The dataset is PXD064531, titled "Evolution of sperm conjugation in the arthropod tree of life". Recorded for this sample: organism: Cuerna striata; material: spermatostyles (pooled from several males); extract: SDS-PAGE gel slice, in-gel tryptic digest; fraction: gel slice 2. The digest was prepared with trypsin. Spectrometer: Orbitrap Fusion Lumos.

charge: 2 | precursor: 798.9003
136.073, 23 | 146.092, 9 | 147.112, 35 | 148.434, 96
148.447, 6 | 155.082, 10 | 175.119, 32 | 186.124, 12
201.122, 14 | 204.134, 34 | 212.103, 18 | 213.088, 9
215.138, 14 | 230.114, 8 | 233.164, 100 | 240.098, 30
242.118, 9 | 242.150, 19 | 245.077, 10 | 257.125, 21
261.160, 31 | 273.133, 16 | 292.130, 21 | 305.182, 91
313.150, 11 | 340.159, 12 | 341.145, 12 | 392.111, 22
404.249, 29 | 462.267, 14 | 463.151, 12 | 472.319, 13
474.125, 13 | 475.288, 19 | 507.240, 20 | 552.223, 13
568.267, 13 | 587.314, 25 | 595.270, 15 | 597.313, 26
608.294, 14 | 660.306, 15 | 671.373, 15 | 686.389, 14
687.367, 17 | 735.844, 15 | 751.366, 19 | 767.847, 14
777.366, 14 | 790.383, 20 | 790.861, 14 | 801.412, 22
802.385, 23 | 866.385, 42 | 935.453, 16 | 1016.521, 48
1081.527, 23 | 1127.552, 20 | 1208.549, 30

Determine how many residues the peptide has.
The peptide is 14 residues long.

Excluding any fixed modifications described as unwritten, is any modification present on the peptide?
Yes, it carries oxidation on M9.

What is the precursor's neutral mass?
Result 1595.786 Da; calc: (m/z − 1.00728) × 2.

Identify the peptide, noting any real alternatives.
FLQQTLDEM[Oxidation]AVTGK
ID confidence: 99%

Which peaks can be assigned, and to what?
147.112 (y1), 186.124 (y2-H2O), 204.134 (y2), 233.164 (a2), 261.160 (b2), 305.182 (y3), 392.111 (int DEM[Oxidation]), 404.249 (y4), 463.151 (int DEM[Oxidation]A), 475.288 (y5), 660.306 (y12-NH3^2+), 687.367 (y7-CH4SO), 751.366 (y7), 790.383 (precursor-NH3^2+), 866.385 (y8), 1016.521 (y10-CH4SO)

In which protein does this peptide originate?
Letm1 RBD domain-containing protein (g.16804, A0A1B6F424, Cuerna arida), residues 73 to 86.